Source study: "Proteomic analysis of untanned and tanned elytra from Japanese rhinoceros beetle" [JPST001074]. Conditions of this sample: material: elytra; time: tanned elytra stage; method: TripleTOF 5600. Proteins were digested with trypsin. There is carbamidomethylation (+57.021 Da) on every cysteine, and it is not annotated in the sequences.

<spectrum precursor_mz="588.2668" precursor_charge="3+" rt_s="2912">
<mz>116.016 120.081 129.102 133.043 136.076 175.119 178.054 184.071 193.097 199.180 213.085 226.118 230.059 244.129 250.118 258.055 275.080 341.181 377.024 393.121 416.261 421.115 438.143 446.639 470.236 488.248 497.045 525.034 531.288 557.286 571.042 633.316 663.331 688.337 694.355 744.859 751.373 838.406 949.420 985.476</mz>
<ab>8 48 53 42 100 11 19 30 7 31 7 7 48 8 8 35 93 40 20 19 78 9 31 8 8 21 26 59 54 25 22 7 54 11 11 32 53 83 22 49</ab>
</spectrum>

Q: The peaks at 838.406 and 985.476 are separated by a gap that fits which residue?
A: Here the gap is 147.070, a match for phenylalanine (F) with its residue mass of 147.068.

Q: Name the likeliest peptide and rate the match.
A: CNYPDKFSGYDGAIR - 0.99

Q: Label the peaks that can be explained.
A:
- y1, 175.119
- y4, 416.261
- y5, 531.288
- y6, 694.355
- y7, 751.373
- y8, 838.406
- y9, 985.476
- y10++, 557.286
- y12++, 663.331
- y13++, 744.859
- b2, 275.080
- b3, 438.143
- b2-NH3, 258.055
- b3-NH3, 421.115
- a1, 133.043
- int. PD, 213.085
- int. DK, 244.129
- int. PDK, 341.181
- int. PDKF, 488.248
- F immonium, 120.081
- Y immonium, 136.076